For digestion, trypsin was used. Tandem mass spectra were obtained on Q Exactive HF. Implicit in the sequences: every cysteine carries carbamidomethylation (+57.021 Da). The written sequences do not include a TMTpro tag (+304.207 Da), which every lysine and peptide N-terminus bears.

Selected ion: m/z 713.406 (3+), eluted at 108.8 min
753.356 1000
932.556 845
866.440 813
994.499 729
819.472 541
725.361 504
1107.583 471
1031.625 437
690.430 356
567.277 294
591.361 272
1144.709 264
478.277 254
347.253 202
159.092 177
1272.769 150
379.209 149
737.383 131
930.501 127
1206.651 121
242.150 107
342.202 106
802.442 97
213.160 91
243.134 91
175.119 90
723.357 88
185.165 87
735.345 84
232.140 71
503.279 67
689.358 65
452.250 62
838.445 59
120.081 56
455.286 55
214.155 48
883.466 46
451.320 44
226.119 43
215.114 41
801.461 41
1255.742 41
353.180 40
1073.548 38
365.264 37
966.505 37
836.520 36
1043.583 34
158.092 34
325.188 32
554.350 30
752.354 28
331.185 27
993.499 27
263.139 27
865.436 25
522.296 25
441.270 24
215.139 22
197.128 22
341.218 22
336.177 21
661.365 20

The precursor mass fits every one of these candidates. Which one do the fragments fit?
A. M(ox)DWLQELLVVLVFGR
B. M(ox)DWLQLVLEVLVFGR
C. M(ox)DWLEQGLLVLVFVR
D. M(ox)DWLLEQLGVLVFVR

The answer is B. Matching b and y ions: 13 for A, 18 for B, 6 for C and 6 for D.

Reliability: near certain
Fragment ions:
175.119	y1
232.140	y2
379.209	y3
478.277	y4
591.361	y5
690.430	y6
819.472	y7
932.556	y8
1031.625	y9
1144.709	y10
1272.769	y11
452.250	b1
567.277	b2
753.356	b3
866.440	b4
994.499	b5
1107.583	b6
1206.651	b7
158.092	y1-NH3
215.114	y2-NH3
801.461	y7-H2O
802.442	y7-NH3
1255.742	y11-NH3
503.279	b2-CH4SO
689.358	b3-CH4SO
735.345	b3-H2O
930.501	b5-CH4SO
1043.583	b6-CH4SO
725.361	a3
838.445	a4
966.505	a5
185.165	LV-CO internal
213.160	LV internal
214.155	LQ-CO internal
215.139	LE-CO internal
242.150	LQ internal
243.134	LE internal
341.218	QLV internal
342.202	VLE internal
441.270	VLEV internal
455.286	LVLE internal
120.081	imm(F)
159.092	imm(W)